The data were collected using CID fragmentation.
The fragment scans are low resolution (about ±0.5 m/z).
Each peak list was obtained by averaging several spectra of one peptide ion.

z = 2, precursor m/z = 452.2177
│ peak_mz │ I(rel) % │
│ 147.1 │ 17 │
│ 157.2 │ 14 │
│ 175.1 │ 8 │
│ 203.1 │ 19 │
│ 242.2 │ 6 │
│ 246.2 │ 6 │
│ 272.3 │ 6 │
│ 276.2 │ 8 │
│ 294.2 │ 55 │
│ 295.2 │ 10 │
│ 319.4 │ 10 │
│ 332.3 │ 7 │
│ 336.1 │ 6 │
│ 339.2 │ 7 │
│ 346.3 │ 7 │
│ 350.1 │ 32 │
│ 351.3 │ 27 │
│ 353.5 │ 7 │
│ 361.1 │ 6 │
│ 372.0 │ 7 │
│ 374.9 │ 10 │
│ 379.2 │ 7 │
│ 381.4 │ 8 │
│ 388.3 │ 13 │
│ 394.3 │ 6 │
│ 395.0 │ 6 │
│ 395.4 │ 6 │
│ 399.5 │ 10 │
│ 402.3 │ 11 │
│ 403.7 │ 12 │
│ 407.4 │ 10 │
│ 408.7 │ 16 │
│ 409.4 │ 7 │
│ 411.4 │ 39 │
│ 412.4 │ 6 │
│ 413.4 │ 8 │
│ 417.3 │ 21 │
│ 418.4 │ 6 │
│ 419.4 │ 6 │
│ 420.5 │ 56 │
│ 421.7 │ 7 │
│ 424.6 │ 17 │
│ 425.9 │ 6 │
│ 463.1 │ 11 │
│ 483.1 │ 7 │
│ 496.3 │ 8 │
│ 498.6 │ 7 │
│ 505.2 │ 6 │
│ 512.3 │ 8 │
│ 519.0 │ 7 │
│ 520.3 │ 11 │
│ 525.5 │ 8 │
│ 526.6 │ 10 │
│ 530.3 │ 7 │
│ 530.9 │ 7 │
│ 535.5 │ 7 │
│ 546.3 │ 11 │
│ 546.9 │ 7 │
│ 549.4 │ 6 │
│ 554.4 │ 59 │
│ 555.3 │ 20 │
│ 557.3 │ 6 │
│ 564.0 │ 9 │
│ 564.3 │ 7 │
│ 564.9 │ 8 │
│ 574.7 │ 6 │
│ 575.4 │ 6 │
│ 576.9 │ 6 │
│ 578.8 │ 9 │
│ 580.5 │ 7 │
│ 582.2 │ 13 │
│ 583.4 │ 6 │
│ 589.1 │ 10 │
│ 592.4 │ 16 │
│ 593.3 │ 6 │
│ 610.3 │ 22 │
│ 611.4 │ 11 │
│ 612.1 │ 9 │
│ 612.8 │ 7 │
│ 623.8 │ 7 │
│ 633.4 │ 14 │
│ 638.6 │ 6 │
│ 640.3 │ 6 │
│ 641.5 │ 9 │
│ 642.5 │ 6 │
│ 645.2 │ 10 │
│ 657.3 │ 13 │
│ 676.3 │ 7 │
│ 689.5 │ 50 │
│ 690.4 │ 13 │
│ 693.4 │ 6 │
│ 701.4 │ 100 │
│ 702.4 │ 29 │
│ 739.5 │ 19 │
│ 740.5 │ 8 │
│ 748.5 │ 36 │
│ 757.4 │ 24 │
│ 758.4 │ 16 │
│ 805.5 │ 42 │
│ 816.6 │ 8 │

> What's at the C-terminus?
That is lysine (K).

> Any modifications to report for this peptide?
Yes. Modification list: oxidation on M3.

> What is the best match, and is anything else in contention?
{"SDM[Oxidation]IFFK": 0.99}

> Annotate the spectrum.
147.1: y1
175.1: a2
203.1: b2
276.2: y2-H2O
294.2: y2
350.1: b3
408.7: y6 2+
554.4: y4
555.3: y4 isotope
610.3: b5
611.4: b5 isotope
701.4: y5
702.4: y5 isotope
757.4: b6

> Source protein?
Damage-control phosphatase SPAC806.04c (SPAC806.04c, Q9UT55), residues 355 to 361.

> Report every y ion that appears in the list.
y1, y2, y4, y5 and y6.

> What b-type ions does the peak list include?
b2, b3, b5 and b6.

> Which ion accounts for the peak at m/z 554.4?
The peak at m/z 554.4 comes from y4, that is, the last 4 residues (IFFK), charge 1+.